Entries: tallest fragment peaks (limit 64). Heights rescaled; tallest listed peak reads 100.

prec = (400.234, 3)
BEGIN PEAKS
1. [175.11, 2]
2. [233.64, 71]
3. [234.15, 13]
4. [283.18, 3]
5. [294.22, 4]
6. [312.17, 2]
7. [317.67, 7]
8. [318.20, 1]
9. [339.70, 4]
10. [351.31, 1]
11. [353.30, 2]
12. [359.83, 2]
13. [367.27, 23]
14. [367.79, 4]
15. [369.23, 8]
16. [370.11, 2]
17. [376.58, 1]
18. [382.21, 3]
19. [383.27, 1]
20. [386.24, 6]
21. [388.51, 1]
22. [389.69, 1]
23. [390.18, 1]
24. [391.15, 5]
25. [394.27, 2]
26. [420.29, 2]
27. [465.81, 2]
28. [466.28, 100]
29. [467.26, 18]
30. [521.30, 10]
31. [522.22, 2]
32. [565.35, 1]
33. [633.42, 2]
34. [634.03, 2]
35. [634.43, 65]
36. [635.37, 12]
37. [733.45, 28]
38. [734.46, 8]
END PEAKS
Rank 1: (tmtpro)-TDLVPGHR - secure, 99%
Mods: a TMTpro tag on the N-terminus
Elemental formula: C46[13C]7H88N14[15N]2O15
Monoisotopic mass: 1197.6791 Da
Bond coverage: 5 of 7
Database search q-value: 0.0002
From protein: PAC2 family protein (KY5_1950c, A0A291Q5Z8)
Protein positions: 163-170
Protein's organism: Streptomyces formicae
Neutral mass: 1197.680 Da
Ion assignments: y4 466.28 | y4++ 233.64 | b3 634.43 | b4 733.45 | b4++ 367.27 | y4 iso1 467.26 | b3 iso1 635.37 | b2 521.30 | b4 iso1 734.46 | y3 369.23 | y2-H2O 294.22 | y6++ 339.70 | y5++ 283.18 | precursor-H2O+++ 394.27 | b2 iso1 522.22 | y1 175.11 | y3 iso1 370.11 | y5 565.35

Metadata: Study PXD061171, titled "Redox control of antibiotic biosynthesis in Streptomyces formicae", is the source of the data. The sample was obtained from Streptomyces formicae. The sample: material: whole-cell biomass; medium: SFM agar; time: 5 days growth. Digestion enzyme: trypsin. MS/MS on Orbitrap Eclipse, fragmentation by CID. Expect fragment mass errors of up to 0.5 m/z.